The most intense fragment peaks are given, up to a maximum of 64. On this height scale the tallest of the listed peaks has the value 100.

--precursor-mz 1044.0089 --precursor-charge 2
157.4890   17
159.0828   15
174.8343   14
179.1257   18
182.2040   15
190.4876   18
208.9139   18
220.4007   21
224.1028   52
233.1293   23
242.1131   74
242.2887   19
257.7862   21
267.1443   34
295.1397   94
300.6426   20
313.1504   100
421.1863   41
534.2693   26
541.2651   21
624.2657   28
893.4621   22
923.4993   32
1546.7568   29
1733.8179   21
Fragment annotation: 421.1863 [y3 +C(+57.02)NK]; 534.2693 [y4 +L]; 923.4993 [y7 +YLL]; 1546.7568 [y12]; 242.1131 [b3 +(+26.02)-GGT]; 313.1504 [b4 +A]; 541.2651 [b6 +LD]; 224.1028 [b3-H2O]; 295.1397 [b4-H2O]; 624.2657 [internal PYTFD]
Peptide matches: {"(+26.02)-GGTALDPYTFDYLLLC(+57.02)NK": "weak"}

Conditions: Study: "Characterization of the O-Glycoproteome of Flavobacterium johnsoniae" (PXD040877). The sample was obtained from Flavobacterium johnsoniae UW101. Sample details: strain: UW101; extract: SDS-PAGE gel bands, trypsin digest. Enzyme used for proteolysis: trypsin. Instrument used: Orbitrap Fusion Lumos.